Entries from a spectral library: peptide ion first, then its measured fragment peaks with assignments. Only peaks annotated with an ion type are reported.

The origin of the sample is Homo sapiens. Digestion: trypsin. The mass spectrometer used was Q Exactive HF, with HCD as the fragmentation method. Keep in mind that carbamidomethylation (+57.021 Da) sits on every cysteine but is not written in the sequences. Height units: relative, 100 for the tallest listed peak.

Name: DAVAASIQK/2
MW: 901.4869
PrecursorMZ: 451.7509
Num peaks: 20
129.102 47 y1-H2O
130.086 16 y1-NH3
147.113 26 y1
159.076 91 a2
187.071 80 b2
212.103 8 internal AAS-H2O
230.114 17 internal AAS
242.150 11 internal AVA
257.161 16 y2-H2O
258.145 35 a3
275.171 30 y2
286.139 23 b3
329.181 9 a4
343.197 7 internal AASI
357.177 6 b4
388.255 9 y3
475.288 19 y4
546.324 41 y5
617.361 100 y6
716.430 23 y7
Posterior probability: 99%

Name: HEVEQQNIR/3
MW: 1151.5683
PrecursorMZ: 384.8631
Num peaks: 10
158.092 57 y1-NH3
175.119 100 y1
239.114 7 a2
267.109 27 b2
288.203 17 y2
348.167 19 b3-H2O
366.178 21 b3
402.246 17 y3
495.221 9 b4
530.305 8 y4
Posterior probability: 99%

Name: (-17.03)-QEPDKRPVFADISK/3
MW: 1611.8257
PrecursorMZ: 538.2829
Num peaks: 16
120.081 46 imm F
129.102 100 y1-H2O
130.086 51 y1-NH3
147.113 72 y1
213.087 54 a2
216.133 15 y2-H2O
234.145 50 y2
241.081 19 b2
347.230 28 y3
458.257 64 y12+++
580.843 45 y10++
633.809 67 b11++
638.356 31 y11++
680.359 11 y6
686.882 28 y12++
1266.616 21 b11
Posterior probability: 99%

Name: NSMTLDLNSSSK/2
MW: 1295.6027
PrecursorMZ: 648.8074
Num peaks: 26
129.102 82 y1-H2O
130.086 38 y1-NH3
147.113 99 y1
174.087 80 a2
184.071 19 b2-H2O
200.139 34 internal LN-CO
202.082 100 b2
215.138 12 internal TL
228.134 22 internal LN
233.095 16 internal MT
234.145 17 y2
315.112 25 b3-H2O
316.095 12 b3-NH3
321.178 15 y3
330.165 23 internal TLD
333.123 36 b3
408.208 34 y4
416.158 12 b4-H2O
434.168 11 b4
522.252 37 y5
635.336 49 y6
750.362 90 y7
863.450 79 y8
946.476 11 y9-H2O
964.495 95 y9
1095.536 43 y10
Posterior probability: 99%

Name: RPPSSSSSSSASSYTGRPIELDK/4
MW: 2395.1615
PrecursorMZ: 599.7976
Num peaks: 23
129.102 69 y1-H2O
130.086 31 y1-NH3
136.076 75 imm Y
147.113 72 y1
262.139 41 y2
375.224 24 y3
384.686 25 b8-H2O++
525.280 29 b5
594.300 24 b6-H2O
596.319 25 y10++
612.312 47 b6
639.838 56 y11++
671.343 25 a7
681.329 28 b7-H2O
683.353 100 y12++
699.343 44 b7
718.871 70 y13++
762.388 58 y14++
768.365 26 b8-H2O
786.372 37 b8
805.905 28 y15++
849.416 22 y16++
938.440 45 b19-NH3++
Posterior probability: 99%

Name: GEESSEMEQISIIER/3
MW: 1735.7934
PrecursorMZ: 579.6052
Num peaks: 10
159.076 32 a2
169.061 30 b2-H2O
175.119 34 y1
187.071 39 b2
304.161 12 y2
417.245 32 y3
530.329 23 y4
617.361 100 y5
730.445 35 y6
858.500 17 y7
Posterior probability: 99%